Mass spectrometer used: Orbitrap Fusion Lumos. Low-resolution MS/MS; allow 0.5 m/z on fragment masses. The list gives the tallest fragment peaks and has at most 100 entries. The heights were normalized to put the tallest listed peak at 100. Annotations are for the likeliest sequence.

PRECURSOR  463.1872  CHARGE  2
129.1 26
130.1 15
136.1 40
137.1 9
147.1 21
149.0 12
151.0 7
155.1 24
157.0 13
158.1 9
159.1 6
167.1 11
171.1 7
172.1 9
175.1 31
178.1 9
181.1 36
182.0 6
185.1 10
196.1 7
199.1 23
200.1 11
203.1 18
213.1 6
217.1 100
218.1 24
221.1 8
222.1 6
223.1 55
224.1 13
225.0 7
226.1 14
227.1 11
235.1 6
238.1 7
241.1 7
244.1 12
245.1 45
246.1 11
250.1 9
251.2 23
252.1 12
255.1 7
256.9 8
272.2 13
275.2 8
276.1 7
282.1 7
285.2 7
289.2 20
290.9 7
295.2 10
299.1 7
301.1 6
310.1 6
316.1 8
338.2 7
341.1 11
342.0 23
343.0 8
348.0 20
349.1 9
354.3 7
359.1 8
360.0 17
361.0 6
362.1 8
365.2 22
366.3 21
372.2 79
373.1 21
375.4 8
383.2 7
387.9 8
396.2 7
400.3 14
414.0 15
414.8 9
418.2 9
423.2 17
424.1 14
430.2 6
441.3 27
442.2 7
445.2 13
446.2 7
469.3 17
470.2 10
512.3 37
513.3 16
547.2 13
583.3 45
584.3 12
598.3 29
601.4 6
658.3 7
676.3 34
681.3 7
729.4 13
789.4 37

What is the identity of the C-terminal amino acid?
The residue is lysine (K).

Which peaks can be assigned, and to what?
129.1: y1-H2O, 147.1: y1, 217.1: a2, 245.1: b2, 275.2: y3, 316.1: b3, 372.2: y4, 373.1: y4 iso1, 441.3: y5-H3PO4, 442.2: y5-H3PO4 iso1, 512.3: y6-H3PO4, 513.3: y6-H3PO4 iso1, 583.3: y7-H3PO4, 584.3: y7-H3PO4 iso1

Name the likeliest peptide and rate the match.
DEAAS[Phospho]PGAK
Confidence: 0.99
Other possibilities: none close

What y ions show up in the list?
y1, y3 and y4.